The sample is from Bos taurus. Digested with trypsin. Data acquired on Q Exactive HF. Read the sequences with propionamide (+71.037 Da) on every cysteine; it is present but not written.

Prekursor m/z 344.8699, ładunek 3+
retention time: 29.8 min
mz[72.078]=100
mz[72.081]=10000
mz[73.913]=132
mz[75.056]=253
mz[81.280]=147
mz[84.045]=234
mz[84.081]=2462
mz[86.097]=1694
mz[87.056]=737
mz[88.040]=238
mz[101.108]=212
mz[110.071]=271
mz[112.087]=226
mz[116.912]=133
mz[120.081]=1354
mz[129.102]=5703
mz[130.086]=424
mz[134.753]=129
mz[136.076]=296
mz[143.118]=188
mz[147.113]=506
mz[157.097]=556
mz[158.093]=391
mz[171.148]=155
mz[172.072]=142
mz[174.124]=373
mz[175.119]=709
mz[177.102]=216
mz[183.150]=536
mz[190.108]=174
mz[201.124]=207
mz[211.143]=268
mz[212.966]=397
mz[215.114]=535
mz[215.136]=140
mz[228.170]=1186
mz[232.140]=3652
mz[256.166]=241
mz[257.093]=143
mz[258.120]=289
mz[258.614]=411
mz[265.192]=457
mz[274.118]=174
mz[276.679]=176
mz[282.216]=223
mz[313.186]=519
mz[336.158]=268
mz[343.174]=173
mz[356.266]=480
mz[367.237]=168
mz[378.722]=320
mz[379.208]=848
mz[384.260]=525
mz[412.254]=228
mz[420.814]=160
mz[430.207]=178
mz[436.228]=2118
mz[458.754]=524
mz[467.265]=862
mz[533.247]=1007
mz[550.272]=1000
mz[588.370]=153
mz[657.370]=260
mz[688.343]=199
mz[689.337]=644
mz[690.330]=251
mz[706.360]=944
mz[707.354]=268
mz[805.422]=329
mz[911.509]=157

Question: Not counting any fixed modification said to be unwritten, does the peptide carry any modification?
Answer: No modifications to list.

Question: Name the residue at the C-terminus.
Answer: Arginine, written R.

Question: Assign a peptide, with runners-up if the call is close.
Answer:
1. VKVGVNGFGR (99%)

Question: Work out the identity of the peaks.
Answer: immonium V 72.081, int VG-CO 129.102, y2 232.140, immonium K-NH3 84.081, y4 436.228, immonium F 120.081, b2 228.170, y5-NH3 533.247, y5 550.272, y7 706.360, y9++ 467.265, y3 379.208, immonium N 87.056, y1 175.119, y7-NH3 689.337, int VG 157.097, y2-NH3 215.114, b4 384.260, y9-NH3++ 458.754, a4 356.266, y1-NH3 158.093, y8 805.422, b2-NH3 211.143, int VGV 256.166, immonium R-NH3 112.087, immonium K 101.108, y3++ 190.108, b4-NH3 367.237, int NG 172.072

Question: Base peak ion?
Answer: Peak m/z 72.081 -> immonium V: the immonium ion of valine.

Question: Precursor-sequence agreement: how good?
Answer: Theory gives m/z 344.8698; the error is then +0.2 ppm.

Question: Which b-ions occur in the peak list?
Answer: b2 and b4.

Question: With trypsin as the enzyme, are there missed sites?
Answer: The chain stayed uncut after K2, which makes 1.